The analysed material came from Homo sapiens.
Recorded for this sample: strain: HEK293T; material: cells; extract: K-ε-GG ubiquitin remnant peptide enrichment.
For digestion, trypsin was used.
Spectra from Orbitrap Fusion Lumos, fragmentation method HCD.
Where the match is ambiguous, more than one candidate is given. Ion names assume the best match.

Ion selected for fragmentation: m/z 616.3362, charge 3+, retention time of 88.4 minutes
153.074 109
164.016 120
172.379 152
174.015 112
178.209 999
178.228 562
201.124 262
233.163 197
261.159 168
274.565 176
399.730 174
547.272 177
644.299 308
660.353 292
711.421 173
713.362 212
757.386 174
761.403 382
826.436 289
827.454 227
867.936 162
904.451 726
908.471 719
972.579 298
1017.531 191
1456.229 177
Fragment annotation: 547.272: y5, 660.353: y6, 761.403: y7, 908.471: y8, 713.362: b6, 826.436: b7, 201.124: a2
Putative peptide: DLK[GG]AGNILFTLDGDIK (confidence 0.90)
Mods: a diglycine remnant of ubiquitin on K3
Formula: C82H135N21O27
Intensity explained: 31%
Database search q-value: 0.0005
Measured neutral mass: 1845.987 Da